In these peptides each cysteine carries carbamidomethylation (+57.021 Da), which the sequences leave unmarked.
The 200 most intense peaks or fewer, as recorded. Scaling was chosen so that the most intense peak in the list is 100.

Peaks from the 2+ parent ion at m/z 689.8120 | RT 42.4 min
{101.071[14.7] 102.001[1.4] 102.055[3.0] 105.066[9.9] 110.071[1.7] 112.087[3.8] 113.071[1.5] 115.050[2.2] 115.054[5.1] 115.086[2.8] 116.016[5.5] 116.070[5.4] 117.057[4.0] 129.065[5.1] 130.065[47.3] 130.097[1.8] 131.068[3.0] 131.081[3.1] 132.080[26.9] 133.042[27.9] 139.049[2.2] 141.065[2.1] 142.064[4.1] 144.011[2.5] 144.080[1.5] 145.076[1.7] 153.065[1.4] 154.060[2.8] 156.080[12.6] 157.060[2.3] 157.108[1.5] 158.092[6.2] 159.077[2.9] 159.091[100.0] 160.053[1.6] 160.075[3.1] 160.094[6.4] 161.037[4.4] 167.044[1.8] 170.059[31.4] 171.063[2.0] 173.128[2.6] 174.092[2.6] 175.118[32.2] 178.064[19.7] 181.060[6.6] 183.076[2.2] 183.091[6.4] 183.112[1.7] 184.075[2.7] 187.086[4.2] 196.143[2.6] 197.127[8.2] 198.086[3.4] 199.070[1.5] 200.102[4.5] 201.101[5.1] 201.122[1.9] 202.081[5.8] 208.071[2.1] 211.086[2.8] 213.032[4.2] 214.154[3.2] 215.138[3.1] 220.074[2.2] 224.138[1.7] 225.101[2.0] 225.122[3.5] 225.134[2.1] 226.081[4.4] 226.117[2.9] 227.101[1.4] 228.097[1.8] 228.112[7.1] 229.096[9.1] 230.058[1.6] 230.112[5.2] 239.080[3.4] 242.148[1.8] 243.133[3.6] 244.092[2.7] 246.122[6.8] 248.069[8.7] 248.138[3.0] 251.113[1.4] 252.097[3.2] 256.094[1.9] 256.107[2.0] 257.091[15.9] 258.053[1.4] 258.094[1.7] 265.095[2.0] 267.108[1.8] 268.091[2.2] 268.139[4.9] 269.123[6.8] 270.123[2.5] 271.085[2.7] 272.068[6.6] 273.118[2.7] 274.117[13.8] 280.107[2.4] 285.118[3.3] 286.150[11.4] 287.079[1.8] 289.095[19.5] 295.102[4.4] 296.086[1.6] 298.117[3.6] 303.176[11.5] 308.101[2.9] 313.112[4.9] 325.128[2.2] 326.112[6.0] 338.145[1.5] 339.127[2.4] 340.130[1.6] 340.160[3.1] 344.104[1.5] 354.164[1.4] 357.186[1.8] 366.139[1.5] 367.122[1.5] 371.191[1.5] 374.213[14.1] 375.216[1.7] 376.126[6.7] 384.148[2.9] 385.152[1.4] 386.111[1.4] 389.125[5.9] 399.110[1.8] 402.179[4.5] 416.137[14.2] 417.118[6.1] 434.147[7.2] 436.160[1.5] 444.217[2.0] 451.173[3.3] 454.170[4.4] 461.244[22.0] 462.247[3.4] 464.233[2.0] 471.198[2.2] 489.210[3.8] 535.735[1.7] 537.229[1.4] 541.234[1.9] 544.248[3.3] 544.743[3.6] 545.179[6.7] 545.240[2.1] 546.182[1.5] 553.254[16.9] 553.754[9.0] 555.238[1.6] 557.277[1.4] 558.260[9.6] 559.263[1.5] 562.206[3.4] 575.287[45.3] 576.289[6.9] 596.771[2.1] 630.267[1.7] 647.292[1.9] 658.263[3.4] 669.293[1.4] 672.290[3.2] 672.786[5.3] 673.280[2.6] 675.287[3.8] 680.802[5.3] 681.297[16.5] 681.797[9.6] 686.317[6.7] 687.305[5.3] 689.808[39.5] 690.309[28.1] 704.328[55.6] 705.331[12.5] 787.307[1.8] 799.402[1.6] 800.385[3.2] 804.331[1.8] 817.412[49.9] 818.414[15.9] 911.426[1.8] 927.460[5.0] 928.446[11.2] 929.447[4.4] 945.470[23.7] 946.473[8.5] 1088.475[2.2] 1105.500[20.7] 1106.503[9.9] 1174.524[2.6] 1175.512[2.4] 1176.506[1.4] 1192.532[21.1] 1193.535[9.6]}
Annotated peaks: 101.071 Imm-Q, 102.055 Imm-E, 112.087 Imm-R-NH3, 131.081 internal SA-CO, 133.042 Imm-C(cam), 141.065 internal SA-H2O, 157.108 y1-H2O, 158.092 y1-NH3, 159.077 internal SA, 159.091 Imm-W, 160.094 Imm-W isotope, 175.118 y1, 200.102 internal AQ, 202.081 internal NS, 214.154 internal QL-CO, 215.138 internal LE-CO, 220.074 internal SC-CO, 225.122 internal LE-H2O, 226.081 internal EN-H2O, 230.058 internal SC-H2O, 242.148 internal QL, 243.133 internal LE, 244.092 internal EN, 246.122 a2, 248.069 internal SC, 256.107 b2-H2O, 273.118 internal NSA, 274.117 b2, 286.150 y2-NH3, 289.095 internal CQ, 303.176 y2, 357.186 y3-NH3, 371.191 internal QLE, 374.213 y3, 375.216 y3 isotope, 376.126 internal SCQ, 402.179 internal CQL, 416.137 b3-H2O, 434.147 b3, 444.217 y4-NH3, 461.244 y4, 462.247 y4 isotope, 464.233 y8-H2O^2, 489.210 internal SCQL, 544.248 y9-H2O^2, 544.743 y9-NH3^2, 545.179 b4-NH3, 545.240 y9-NH3^2 isotope, 546.182 b4-NH3 isotope, 553.254 y9^2, 553.754 y9^2 isotope, 557.277 y5-H2O, 558.260 y5-NH3, 559.263 y5-NH3 isotope, 562.206 b4, 575.287 y5, 576.289 y5 isotope, 596.771 y10^2, 647.292 a5, 658.263 b5-NH3, 675.287 b5, 680.802 parent-H2O^2, 681.297 parent-NH3^2, 681.797 parent-NH3^2 isotope, 686.317 y6-H2O, 687.305 y6-NH3, 689.808 parent^2, 690.309 parent^2 isotope, 704.328 y6, 705.331 y6 isotope, 787.307 b6-NH3, 799.402 y7-H2O, 800.385 y7-NH3, 804.331 b6, 817.412 y7, 818.414 y7 isotope, 927.460 y8-H2O, 928.446 y8-NH3, 929.447 y8-NH3 isotope, 945.470 y8, 946.473 y8 isotope, 1088.475 y9-NH3, 1105.500 y9, 1106.503 y9 isotope, 1174.524 y10-H2O, 1175.512 y10-NH3, 1176.506 y10-NH3 isotope, 1192.532 y10, 1193.535 y10 isotope
ID: WSCQLENSAQR
Estimated confidence: very strong, 99%
Other candidates: none close
Molecular formula: C56H87N19O20S
Monoisotopic mass: 1377.6095 Da
Mass error: -0.1 ppm
Share of listed intensity explained: 65%
Backbone bonds with an ion: 10 of 10
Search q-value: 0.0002
Stretches of unproven order: none

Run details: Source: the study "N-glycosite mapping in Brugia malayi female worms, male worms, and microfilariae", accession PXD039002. Origin (species): Brugia malayi. Experimental condition: material: microfilariae; time: microfilariae; treatment: PNGase F deglycosylation in 18O water; extract: total tryptic peptides (no enrichment). Proteins were cut into peptides with trypsin. Instrument = Q Exactive; fragmentation = HCD.